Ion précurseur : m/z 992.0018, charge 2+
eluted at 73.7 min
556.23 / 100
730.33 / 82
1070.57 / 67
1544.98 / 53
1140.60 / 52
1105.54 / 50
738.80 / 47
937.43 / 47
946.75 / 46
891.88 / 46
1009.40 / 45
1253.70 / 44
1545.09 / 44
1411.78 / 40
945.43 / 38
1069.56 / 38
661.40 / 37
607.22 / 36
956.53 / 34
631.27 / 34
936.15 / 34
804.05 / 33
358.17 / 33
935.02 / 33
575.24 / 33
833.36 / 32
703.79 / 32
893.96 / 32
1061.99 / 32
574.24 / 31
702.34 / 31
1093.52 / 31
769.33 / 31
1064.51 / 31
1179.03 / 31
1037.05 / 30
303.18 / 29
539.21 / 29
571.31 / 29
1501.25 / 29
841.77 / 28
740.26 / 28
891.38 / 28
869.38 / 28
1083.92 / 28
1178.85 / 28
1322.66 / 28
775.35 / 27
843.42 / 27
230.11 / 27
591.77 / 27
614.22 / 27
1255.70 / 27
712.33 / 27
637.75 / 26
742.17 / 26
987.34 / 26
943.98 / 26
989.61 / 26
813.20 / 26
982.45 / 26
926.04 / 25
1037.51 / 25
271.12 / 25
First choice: (cam)-AGATSEGVLANFFNSLLSK [less likely]
Neutral mass: 1981.989 Da
Matched peaks:
| m/z | ion |
|---|---|
| 556.23 | b(6)-H2O |
| 730.33 | b(8) |
| 1140.60 | y(10) |
| 1253.70 | y(11) |
| 1069.56 | y(9) |
| 661.40 | y(6) |
| 631.27 | b(7) |
| 358.17 | b(4) |
| 574.24 | b(6) |
| 702.34 | a(8) |
| 1322.66 | b(13) |
| 843.42 | b(9) |
| 230.11 | internal-GAT |
| 712.33 | b(8)-H2O |

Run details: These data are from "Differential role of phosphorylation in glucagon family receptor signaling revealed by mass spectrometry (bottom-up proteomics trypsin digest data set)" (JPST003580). Species sampled: Homo sapiens. Sample conditions: strain: FreeStyle 293-F; material: cells; treatment: vehicle (DMSO); time: 10 min. Digest: trypsin.